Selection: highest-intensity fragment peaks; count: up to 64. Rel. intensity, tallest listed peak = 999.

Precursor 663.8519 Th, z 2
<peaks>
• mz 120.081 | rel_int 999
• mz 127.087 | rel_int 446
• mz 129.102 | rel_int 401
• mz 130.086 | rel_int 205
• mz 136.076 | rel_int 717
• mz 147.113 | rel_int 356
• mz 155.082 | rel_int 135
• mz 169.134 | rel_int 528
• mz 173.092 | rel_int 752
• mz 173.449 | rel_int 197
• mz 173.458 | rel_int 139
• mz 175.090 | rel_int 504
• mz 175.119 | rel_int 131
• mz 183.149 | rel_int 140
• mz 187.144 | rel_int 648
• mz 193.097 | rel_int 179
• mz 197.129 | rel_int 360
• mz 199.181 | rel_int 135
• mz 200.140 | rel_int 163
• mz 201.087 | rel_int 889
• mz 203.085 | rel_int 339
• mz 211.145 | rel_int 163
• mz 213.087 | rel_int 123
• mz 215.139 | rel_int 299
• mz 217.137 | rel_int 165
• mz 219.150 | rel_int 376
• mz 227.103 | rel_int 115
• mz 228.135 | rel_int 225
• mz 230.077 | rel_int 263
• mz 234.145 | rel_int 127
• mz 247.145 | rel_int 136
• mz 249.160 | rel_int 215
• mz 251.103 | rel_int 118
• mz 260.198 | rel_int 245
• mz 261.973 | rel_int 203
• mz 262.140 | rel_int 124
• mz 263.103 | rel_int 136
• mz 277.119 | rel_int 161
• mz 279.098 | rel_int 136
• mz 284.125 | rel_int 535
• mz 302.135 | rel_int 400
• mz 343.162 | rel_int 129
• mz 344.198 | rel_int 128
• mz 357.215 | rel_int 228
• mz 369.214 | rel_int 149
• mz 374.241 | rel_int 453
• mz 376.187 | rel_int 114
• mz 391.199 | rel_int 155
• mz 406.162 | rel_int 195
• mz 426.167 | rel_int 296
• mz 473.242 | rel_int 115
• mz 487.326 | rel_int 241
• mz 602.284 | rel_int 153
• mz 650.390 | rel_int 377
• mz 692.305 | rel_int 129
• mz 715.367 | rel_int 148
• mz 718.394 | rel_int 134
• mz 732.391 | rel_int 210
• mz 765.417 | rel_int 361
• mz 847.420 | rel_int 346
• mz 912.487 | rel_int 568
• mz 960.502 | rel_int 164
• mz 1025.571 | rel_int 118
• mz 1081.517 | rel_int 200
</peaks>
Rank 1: AETLFDYLNLK (confidence 99%)
Molecular formula: C62H95N13O19
Monoisotopic mass: 1325.6867 Da
Mass error: +1.9 ppm
Explained intensity: 59%
Bond coverage: 9 of 10
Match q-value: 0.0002
Taxon: Fusobacterium nucleatum
Observed mass: 1325.689 Da
Order not shown by the fragments: A1-E2
Fragment assignments: y1 (147.113); y2 (260.198); y3 (374.241); y4 (487.326); y5 (650.390); y6 (765.417); y7 (912.487); y8 (1025.571); b2 (201.087); b3 (302.135); y1-H2O (129.102); y1-NH3 (130.086); y3-NH3 (357.215); b3-H2O (284.125); a2 (173.092); int. TL-CO (187.144); int. TL-H2O (197.129); int. LN-CO (200.140); int. TL (215.139); int. LN (228.135); int. DY-CO (251.103); int. FD (263.103); int. DY (279.098); int. LFD (376.187); int. YLN (391.199); int. FDY (426.167); imm F (120.081); imm Y (136.076)

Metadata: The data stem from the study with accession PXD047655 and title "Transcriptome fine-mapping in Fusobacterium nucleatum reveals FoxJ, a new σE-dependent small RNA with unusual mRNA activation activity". The sample derives from Fusobacterium nucleatum subsp. nucleatum ATCC 23726. Conditions of this sample: strain: ATCC 23726; material: cells; genome: NZ_CP028109.1. Enzyme: trypsin. Mass spectrometer: Orbitrap Fusion. Fragmentation method: HCD.